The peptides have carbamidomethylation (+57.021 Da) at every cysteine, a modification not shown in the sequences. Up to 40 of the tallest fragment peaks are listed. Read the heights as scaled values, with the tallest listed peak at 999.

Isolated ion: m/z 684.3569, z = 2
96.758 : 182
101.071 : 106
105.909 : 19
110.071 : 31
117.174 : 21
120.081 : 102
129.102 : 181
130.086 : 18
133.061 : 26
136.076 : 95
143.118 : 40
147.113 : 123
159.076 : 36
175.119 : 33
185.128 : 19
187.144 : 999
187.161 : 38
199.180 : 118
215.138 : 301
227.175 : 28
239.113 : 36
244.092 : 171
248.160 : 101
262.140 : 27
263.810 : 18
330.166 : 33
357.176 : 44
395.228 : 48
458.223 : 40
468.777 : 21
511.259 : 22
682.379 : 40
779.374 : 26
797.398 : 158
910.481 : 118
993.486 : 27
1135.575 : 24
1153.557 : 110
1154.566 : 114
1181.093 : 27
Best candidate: TLDQIDSSLFTK (confident)
Elemental formula: C60H98N14O22
Precursor mass error: +0.9 ppm
Explained intensity: 77%
Backbone bonds with an ion: 8 of 11
Ion assignments: a2 (187.144); b2 (215.138); y1-H2O (129.102); internal DQ (244.092); y7 (797.398); y1 (147.113); y8 (910.481); y10 isotope (1154.566); y10 (1153.557); Imm-Q (101.071); Imm-F (120.081); y2 (248.160); y3 (395.228); internal LDQ (357.176); b4 (458.223); y6 (682.379); b3 (330.166); y10-H2O (1135.575); y9-NH3 2+ (511.259); y1-NH3 (130.086)

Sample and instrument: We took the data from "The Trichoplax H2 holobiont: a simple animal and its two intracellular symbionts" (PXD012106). organism=Trichoplax sp. H2. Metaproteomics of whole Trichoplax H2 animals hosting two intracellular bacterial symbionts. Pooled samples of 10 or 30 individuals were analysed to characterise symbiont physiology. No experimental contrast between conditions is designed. Experimental condition: material: whole animals. The proteins were cleaved with trypsin. The instrument in this experiment was Q Exactive; ions were fragmented by HCD.